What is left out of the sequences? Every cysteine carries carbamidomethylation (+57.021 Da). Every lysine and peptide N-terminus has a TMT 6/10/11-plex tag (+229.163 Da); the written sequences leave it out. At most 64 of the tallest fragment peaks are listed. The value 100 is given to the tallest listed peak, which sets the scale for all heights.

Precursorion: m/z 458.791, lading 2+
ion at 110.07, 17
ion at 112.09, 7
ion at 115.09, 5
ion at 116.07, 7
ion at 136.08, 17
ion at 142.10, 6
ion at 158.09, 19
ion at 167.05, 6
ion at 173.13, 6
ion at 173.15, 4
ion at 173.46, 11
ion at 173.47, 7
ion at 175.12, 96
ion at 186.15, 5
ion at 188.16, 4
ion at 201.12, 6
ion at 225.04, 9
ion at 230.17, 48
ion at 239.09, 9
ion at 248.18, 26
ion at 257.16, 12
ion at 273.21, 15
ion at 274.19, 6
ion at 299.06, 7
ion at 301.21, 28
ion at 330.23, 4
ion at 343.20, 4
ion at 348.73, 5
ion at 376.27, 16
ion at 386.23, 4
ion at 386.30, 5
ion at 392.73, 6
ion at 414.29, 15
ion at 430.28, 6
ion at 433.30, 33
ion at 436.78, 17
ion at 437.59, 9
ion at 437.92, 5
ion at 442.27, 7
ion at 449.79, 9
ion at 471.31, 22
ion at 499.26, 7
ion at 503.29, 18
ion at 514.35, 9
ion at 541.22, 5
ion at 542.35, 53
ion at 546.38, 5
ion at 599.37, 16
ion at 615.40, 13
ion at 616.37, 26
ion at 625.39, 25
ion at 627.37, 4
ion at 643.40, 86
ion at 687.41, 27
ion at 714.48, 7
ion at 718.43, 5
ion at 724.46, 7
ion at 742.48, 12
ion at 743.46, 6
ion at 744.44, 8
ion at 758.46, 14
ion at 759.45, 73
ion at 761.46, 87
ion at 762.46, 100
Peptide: AIGATVR
Match probability: 0.99
PTMs: only the fixed ones | Explained intensity: 45% | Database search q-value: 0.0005 | Species: Chaetomium thermophilum | Residues the ladder does not order: none
Annotated peaks:
y1	175.12
b5	643.40
b4	542.35
intact tag	230.17
b1	301.21
y6	616.37
b5-H2O	625.39
b3	471.31
y1-NH3	158.09
y5	503.29
a1	273.21
b2	414.29
a5	615.40
y2-NH3	257.16
precursor-H2O^2	449.79
a4	514.35
immonium R-NH3	112.09
b6-H2O	724.46
y2	274.19
a2	386.30
int. IGAT	343.20

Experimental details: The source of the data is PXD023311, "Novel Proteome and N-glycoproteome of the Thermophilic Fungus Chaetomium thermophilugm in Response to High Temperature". The sample originates from Thermochaetoides thermophila. Conditions of this sample: strain: CGMCC 3.17990; material: mycelium; medium: CCM medium; time: 3 days growth; temperature: 30, 50 and 55 °C mixed in one TMT set; fraction: 2. Enzymatic digestion was performed using trypsin. For these measurements the instrument was Q Exactive Plus and fragmentation was done by HCD.